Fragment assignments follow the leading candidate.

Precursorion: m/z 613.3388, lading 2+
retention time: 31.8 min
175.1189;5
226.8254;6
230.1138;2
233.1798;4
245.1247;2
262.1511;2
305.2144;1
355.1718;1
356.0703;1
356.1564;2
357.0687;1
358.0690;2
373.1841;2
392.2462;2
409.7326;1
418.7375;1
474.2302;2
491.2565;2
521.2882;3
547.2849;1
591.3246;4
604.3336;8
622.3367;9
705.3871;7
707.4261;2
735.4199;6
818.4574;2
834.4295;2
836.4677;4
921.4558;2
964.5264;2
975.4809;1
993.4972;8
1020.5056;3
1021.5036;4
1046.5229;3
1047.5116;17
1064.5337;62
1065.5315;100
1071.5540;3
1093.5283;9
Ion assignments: [(175.1189, "y1"), (262.1511, "y2"), (491.2565, "y4"), (705.3871, "y6"), (834.4295, "y7"), (392.2462, "b1"), (521.2882, "b2"), (622.3367, "b3"), (735.4199, "b4"), (836.4677, "b5"), (964.5264, "b6"), (245.1247, "y2-17"), (373.1841, "y3-17"), (474.2302, "y4-17"), (818.4574, "b5-18"), (707.4261, "a4"), (305.2144, "intact tag")]
Candidate: (+304.21)-SQ(+0.98)TITQSR
How sure: firm, 99%
Modified residues: a TMTpro tag on the N-terminus and deamidation on Q2
Calculated mass: 1224.6635 Da
Share of listed intensity explained: 18%
Bonds covered: 7 of 7
Observed mass: 1224.663 Da
Stretches of unproven order: none

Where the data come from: Proteins were cut into peptides with trypsin. Source instrument: Orbitrap Fusion Lumos.